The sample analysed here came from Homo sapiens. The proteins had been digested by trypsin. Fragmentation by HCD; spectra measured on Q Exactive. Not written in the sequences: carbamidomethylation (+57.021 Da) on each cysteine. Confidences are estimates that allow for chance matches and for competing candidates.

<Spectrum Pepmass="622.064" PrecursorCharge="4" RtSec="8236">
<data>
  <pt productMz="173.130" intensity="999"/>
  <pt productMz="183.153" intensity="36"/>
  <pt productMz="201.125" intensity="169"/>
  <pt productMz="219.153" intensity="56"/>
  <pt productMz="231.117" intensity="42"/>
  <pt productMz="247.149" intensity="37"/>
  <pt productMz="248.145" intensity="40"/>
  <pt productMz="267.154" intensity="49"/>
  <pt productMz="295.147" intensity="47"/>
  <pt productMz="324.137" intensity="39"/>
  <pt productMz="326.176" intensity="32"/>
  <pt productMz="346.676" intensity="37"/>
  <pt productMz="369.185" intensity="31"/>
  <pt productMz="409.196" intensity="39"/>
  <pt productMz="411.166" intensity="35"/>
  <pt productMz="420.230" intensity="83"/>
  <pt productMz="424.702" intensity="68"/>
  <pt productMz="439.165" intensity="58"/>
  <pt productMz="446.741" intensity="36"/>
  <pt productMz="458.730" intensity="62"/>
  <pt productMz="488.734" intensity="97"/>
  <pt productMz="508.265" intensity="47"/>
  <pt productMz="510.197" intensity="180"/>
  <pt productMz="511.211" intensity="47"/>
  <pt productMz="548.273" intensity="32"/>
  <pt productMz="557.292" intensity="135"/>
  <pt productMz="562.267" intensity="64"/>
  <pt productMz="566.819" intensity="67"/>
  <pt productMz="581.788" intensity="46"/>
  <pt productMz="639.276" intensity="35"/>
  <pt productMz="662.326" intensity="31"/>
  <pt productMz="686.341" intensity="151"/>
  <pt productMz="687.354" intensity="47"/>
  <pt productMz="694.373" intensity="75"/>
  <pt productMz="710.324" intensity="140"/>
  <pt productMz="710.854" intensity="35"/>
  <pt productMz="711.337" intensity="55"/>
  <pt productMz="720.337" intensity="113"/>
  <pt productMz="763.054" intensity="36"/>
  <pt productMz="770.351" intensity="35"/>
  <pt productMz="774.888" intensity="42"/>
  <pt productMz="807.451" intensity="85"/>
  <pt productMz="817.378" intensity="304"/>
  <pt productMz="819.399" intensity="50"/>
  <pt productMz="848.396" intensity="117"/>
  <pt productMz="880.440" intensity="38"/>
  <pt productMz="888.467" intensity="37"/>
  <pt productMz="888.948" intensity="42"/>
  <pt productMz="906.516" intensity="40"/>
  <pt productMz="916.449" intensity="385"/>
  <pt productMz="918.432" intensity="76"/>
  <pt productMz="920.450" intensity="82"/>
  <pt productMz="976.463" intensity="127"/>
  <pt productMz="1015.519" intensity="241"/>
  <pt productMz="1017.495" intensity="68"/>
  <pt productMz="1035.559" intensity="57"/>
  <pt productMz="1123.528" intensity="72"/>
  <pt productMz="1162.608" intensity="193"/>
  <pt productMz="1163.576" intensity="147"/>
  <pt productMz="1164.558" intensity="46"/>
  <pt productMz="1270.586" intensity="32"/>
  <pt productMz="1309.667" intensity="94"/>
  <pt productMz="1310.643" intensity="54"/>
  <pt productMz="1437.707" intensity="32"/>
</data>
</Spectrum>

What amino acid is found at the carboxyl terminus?
It is lysine (K).

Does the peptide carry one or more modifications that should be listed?
None.

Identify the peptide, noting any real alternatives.
SLDADHAPLQQFFVVMEHCLK [99%]

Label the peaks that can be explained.
173.130 -> a2; 201.125 -> b2; 219.153 -> int. FV-CO; 231.117 -> int. VM; 247.149 -> int. FV; 267.154 -> int. FF-CO; 295.147 -> int. FF; 369.185 -> b4-H2O; 409.196 -> y6++; 420.230 -> y3; 439.165 -> int. DADH; 458.730 -> y7++; 508.265 -> y8++; 557.292 -> y4; 581.788 -> y9++; 639.276 -> b6; 662.326 -> b12++; 686.341 -> y5; 710.324 -> b7; 710.854 -> y11-NH3++; 774.888 -> y12-NH3++; 817.378 -> y6; 888.467 -> y14++; 916.449 -> y7; 920.450 -> b9; 1015.519 -> y8; 1162.608 -> y9; 1309.667 -> y10; 1437.707 -> y11